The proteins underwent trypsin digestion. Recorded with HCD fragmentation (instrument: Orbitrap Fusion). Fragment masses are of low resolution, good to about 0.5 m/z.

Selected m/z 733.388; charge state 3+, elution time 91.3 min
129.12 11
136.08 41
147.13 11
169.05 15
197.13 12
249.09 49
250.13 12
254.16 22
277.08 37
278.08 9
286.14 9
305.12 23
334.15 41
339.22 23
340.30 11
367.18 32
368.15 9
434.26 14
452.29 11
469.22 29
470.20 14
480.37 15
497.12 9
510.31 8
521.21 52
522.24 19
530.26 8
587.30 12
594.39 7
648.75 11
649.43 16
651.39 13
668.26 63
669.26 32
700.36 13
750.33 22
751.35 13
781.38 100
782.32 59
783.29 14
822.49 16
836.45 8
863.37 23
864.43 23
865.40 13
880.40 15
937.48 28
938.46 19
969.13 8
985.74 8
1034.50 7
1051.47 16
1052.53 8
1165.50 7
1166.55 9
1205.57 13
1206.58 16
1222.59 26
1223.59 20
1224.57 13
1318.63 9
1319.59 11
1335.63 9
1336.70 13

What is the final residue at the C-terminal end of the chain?
Lysine, symbol K.

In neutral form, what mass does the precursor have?
2197.142 Da, found by subtracting 1.00728 from the m/z and multiplying the difference by 3.

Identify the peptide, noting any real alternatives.
IYGYPVGIIGNNGVLFSESAK (0.99)

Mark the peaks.
129.12 → y(1)-H2O
136.08 → Y immonium
147.13 → y(1)
249.09 → a(2)
277.08 → b(2)
305.12 → y(3)
334.15 → b(3)
434.26 → y(4)
469.22 → a(4) or y(9)²⁺
497.12 → b(4)
521.21 → y(5)
522.24 → y(5) M+1
594.39 → b(5)
668.26 → y(6)
669.26 → y(6) M+1
700.36 → b(14)-H2O²⁺
750.33 → b(7)
751.35 → b(7) M+1
781.38 → y(7)
782.32 → y(7) M+1
863.37 → b(8) or y(8)-NH3
880.40 → y(8)
937.48 → y(9)
938.46 → y(9) M+1
1051.47 → y(10)
1052.53 → y(10) M+1
1165.50 → y(11)
1205.57 → y(12)-NH3
1222.59 → y(12)
1223.59 → y(12) M+1
1318.63 → b(13)
1335.63 → y(13)

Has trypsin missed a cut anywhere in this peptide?
No missed cleavages.

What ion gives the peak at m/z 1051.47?
The peak at m/z 1051.47 comes from y(10), that is, the last 10 residues (NGVLFSESAK), charge 1+.

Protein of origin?
Methylcrotonoyl-CoA carboxylase beta chain, mitochondrial (XELAEV_18010867mg, A0A974DX84), residues 361 to 381; number of other genes with the same peptide: 1.